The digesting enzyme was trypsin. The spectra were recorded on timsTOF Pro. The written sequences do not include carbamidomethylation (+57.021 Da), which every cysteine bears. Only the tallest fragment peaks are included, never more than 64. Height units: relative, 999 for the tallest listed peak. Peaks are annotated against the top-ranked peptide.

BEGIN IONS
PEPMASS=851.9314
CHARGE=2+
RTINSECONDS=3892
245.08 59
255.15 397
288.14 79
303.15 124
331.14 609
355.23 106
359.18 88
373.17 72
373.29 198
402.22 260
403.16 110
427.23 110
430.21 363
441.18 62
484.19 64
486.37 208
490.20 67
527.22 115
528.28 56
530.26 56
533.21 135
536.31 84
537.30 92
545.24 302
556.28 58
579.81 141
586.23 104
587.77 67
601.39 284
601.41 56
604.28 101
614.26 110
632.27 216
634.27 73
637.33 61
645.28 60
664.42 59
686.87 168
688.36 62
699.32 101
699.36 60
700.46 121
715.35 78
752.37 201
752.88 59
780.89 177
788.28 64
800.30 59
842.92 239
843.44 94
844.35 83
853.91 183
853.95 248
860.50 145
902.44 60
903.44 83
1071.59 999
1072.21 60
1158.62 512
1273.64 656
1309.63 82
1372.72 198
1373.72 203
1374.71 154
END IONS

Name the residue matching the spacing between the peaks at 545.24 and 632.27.
The distance between the peaks is 87.03, which fits the residue mass of serine (S), 87.03.

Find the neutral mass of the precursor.
Multiplying (m/z − 1.00728) by 2 gives a neutral mass of 1701.848 Da.

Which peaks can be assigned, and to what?
* 288.14 = GMV internal
* 303.15 = a4
* 331.14 = b4
* 359.18 = AGMV internal
* 373.29 = y3
* 402.22 = a5
* 403.16 = GMVD internal
* 430.21 = b5
* 486.37 = y4
* 527.22 = b6-H2O
* 536.31 = y9++
* 545.24 = b6
* 579.81 = y10++
* 586.23 = PNCVD internal
* 601.39 = y5
* 604.28 = a7
* 614.26 = b7-H2O
* 632.27 = b7
* 637.33 = y11++
* 686.87 = y12++
* 700.46 = y6
* 752.37 = y13++
* 780.89 = y14++
* 842.92 = precursor-H2O++
* 860.50 = y7
* 1071.59 = y9
* 1158.62 = y10
* 1273.64 = y11
* 1372.72 = y12
* 1373.72 = y12 13C

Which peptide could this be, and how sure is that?
AAGMVDSPNCVDILIK
ID confidence: secure, 99%

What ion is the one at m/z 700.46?
m/z 700.46: y6, the last 6 residues (VDILIK), charge 1+.

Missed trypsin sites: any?
No.

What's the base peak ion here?
The ion y9 accounts for m/z 1071.59: the last 9 residues (PNCVDILIK), charge 1+.

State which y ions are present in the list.
y3, y4, y5, y6, y7, y9, y10, y11, y12, y13 and y14.